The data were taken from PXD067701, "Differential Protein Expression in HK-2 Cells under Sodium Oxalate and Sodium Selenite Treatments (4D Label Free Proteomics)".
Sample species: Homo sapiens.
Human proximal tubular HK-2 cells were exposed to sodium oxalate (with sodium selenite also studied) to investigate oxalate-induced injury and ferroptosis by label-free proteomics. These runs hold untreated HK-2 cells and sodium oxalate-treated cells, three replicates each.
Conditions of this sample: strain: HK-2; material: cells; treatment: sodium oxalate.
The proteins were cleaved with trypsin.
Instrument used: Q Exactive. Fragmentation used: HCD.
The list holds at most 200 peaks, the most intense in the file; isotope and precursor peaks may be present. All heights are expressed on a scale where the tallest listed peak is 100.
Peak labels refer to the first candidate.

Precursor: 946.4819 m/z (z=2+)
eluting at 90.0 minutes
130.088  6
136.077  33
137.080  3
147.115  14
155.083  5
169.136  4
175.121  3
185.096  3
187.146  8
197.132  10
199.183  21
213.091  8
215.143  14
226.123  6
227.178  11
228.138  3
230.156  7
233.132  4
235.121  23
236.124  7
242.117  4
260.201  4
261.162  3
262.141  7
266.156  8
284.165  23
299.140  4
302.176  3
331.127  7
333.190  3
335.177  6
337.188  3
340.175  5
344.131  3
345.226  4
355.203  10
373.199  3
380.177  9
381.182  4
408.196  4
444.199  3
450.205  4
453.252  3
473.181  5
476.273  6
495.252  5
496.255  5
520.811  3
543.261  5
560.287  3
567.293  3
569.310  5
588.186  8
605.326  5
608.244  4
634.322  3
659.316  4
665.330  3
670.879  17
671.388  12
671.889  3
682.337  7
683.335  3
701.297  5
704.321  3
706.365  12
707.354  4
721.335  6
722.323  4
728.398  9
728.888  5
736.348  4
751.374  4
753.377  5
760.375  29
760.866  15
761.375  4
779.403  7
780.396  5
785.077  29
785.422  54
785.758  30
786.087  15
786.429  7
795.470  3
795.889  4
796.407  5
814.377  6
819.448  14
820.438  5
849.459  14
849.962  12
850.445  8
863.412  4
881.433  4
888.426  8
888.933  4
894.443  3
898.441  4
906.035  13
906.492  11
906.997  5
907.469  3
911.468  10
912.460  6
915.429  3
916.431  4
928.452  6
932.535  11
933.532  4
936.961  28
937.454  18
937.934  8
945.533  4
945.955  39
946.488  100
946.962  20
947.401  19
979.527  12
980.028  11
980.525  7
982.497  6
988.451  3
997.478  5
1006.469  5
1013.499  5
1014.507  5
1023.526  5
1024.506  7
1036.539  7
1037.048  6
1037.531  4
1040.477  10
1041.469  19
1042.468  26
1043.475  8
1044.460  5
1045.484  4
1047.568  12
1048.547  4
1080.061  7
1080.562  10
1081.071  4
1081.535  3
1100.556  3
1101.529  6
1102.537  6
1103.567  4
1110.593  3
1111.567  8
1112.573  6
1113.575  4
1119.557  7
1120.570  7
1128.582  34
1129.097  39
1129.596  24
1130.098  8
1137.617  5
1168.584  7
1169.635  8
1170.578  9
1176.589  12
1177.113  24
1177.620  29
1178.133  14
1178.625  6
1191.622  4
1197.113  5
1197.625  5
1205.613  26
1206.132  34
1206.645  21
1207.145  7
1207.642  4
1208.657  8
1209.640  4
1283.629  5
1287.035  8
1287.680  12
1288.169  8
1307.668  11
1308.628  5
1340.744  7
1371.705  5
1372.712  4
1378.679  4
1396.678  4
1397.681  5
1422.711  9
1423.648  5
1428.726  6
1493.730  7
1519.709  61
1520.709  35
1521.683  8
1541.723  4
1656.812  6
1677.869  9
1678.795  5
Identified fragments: 147.115 [y1], 260.201 [y2], 476.273 [y4], 605.326 [y5], 706.365 [y6], 819.448 [y7], 932.535 [y8], 1047.568 [y9], 1176.589 [y10], 1307.668 [y11], 1519.709 [y13], 760.375 [y13²⁺], 795.889 [y14²⁺], 215.143 [b2], 302.176 [b3], 130.088 [y1-NH3], 751.374 [y13-H2O²⁺], 197.132 [b2-H2O], 284.165 [b3-H2O], 355.203 [b4-H2O], 1168.584 [b11-H2O], 187.146 [a2], 937.934 [prec-NH3²⁺], 344.131 [internal PDM], 933.532 [y8 isotope], 1520.709 [y13 isotope]
Proposed peptide: ITSAPDMEDILTESEIK, 99%
Modified residues: none
Theoretical neutral mass: 1890.9132 Da
Mass error: +19.0 ppm
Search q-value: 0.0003
Protein: Translin-associated protein X (TSNAX, Q99598)
Species: Homo sapiens
Observed mass: 1890.949 Da